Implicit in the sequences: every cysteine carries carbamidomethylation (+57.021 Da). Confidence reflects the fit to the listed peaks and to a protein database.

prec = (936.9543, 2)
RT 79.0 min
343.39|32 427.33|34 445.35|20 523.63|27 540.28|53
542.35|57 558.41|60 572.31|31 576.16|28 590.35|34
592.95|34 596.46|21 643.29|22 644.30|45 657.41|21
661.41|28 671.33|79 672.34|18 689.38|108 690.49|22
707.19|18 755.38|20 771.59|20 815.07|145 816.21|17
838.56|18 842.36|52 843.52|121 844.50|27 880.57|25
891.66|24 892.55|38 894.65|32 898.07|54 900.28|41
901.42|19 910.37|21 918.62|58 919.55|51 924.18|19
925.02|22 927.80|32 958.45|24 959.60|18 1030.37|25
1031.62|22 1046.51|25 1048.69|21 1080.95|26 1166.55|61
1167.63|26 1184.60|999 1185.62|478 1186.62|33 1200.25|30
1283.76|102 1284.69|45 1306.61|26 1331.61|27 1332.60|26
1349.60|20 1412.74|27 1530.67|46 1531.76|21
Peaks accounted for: y_3 +PVK at 343.39, y_5 +AK at 542.35, y_6 +D at 657.41, y_7 +W at 843.52, y_8 +D at 958.45, y_10 +PE at 1184.60, y_10²⁺ at 592.95, y_11 +V at 1283.76, y_12 +E at 1412.74, y_13²⁺ +E at 771.59, y_14²⁺ +S at 815.07, y_15²⁺ +M at 880.57, b_5 at 590.35, b_6 +V at 689.38, b_9 +PED at 1030.37, b_11 +WD at 1331.61, b_13 +AK at 1530.67, y_10-H2O at 1166.55, b_5-H2O at 572.31, b_6-H2O at 671.33, a_6 at 661.41, b_6-H2O iso1 at 672.34, b_6 iso1 at 690.49, y_7 iso1 at 844.50, y_8 iso1 at 959.60, y_10 iso1 at 1185.62, y_11 iso1 at 1284.69, b_11 iso1 at 1332.60, b_13 iso1 at 1531.76
Best match: LMSEEVPEDWDAKPVK
ID confidence: 99%
Mods: none
Order not shown by the fragments: P7-E8, A12-K13, P14-K16

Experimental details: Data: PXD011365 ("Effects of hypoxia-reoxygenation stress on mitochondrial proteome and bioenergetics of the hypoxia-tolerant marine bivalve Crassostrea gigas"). Taxonomy: Magallana gigas. Recorded for this sample: material: gill mitochondria; extract: phosphoprotein-enriched mitochondrial proteins. Peptides were produced with trypsin as the protease. Fragmented by CID. The fragment scans are low resolution (about ±0.5 m/z).